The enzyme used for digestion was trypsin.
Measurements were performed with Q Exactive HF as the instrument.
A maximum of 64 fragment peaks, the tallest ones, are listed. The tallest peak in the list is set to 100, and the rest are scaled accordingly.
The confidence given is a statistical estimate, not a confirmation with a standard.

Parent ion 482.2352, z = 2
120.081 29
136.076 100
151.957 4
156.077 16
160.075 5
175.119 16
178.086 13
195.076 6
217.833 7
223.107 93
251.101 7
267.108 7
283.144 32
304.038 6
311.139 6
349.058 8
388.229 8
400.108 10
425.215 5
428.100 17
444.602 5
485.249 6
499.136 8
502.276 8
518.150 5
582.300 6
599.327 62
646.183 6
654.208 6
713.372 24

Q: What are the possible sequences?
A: SYNPNNVR, very high

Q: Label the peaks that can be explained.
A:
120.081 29 ?
136.076 100 Y immonium
151.957 4 ?
156.077 16 ?
160.075 5 ?
175.119 16 y1
178.086 13 ?
195.076 6 ?
217.833 7 ?
223.107 93 a2
251.101 7 b2
267.108 7 ?
283.144 32 ?
304.038 6 ?
311.139 6 ?
349.058 8 ?
388.229 8 y3
400.108 10 ?
425.215 5 internal PNNV
428.100 17 ?
444.602 5 ?
485.249 6 y4-17
499.136 8 ?
502.276 8 y4
518.150 5 ?
582.300 6 y5-17
599.327 62 y5
646.183 6 ?
654.208 6 ?
713.372 24 y6

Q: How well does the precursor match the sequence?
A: Theoretical m/z = 482.2358, thus error = -1.2 ppm.

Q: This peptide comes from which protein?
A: Glucose-methanol-choline oxidoreductase N-terminal domain-containing protein (PROFUN_10592, A0A2P6ND13, Planoprotostelium fungivorum), residues 308 to 315.

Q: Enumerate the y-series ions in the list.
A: y1, y3, y4, y5 and y6.